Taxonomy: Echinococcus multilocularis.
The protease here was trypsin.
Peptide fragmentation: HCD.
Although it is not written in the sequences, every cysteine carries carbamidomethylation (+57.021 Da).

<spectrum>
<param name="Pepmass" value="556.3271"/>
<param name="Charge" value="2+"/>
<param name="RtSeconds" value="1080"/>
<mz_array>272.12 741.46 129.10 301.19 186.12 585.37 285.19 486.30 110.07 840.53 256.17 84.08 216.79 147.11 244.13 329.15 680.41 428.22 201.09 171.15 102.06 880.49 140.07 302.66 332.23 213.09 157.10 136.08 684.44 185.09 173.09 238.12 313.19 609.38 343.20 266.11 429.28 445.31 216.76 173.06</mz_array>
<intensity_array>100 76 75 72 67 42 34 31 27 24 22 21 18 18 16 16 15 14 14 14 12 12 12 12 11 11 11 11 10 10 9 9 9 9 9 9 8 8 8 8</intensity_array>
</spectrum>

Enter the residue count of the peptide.
Length: 12 residues.

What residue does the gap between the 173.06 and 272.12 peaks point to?
The distance between the peaks is 99.06, which fits the residue mass of valine (V), 99.07.

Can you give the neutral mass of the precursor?
The m/z less the proton mass (1.00728), all multiplied by 2, is 1110.640 Da.

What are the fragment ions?
84.08 -> imm K-NH3, 129.10 -> y(1)-H2O, 147.11 -> y(1), 157.10 -> internal VG, 173.06 -> b(2), 186.12 -> y(2)-H2O, 244.13 -> a(3), 256.17 -> internal VVG, 272.12 -> b(3), 285.19 -> internal VGK, 301.19 -> y(3), 313.19 -> internal GVVG, 428.22 -> b(5), 429.28 -> y(4), 486.30 -> y(5), 585.37 -> y(6), 684.44 -> y(7), 741.46 -> y(8), 840.53 -> y(9)

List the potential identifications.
{"GDVVGVVGKPGK": "99%"}